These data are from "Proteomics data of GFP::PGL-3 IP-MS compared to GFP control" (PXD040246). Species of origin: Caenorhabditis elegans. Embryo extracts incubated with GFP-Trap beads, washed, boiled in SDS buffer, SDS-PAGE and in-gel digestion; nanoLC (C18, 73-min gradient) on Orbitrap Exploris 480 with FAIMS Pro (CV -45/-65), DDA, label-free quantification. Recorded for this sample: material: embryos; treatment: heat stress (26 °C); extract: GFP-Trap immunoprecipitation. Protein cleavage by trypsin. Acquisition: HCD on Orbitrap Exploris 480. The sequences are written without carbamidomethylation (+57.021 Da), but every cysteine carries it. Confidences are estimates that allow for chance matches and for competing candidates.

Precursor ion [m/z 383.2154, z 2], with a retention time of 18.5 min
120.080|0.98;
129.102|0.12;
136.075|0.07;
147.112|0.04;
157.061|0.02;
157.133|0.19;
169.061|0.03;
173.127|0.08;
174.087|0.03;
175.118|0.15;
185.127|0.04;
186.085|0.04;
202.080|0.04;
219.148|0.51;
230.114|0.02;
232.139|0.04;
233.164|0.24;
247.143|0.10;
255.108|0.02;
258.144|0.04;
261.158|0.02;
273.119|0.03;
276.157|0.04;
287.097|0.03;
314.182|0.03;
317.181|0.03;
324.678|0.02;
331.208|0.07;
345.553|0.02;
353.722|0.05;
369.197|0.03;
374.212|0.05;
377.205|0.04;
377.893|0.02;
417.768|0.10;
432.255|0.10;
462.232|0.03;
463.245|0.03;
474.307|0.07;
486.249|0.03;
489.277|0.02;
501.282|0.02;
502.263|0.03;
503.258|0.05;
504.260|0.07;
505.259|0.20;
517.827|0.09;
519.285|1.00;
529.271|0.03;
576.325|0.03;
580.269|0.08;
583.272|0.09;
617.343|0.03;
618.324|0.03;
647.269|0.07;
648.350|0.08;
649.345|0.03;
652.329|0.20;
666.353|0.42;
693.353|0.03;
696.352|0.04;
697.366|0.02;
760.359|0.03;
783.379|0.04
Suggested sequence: VFSTGVR [98%]
Bonds covered: 5 of 6
Taxon: Caenorhabditis elegans
Measured neutral mass: 764.416 Da
Residues the ladder does not order: G5-V6
Fragment ions:
120.080,immonium F
175.118,y1
219.148,a2
247.143,b2
258.144,int(TGV)
314.182,y3-NH3
324.678,y6-H2O(2+)
331.208,y3
374.212,p-H2O(2+)
432.255,y4
502.263,y5-NH3
519.285,y5
666.353,y6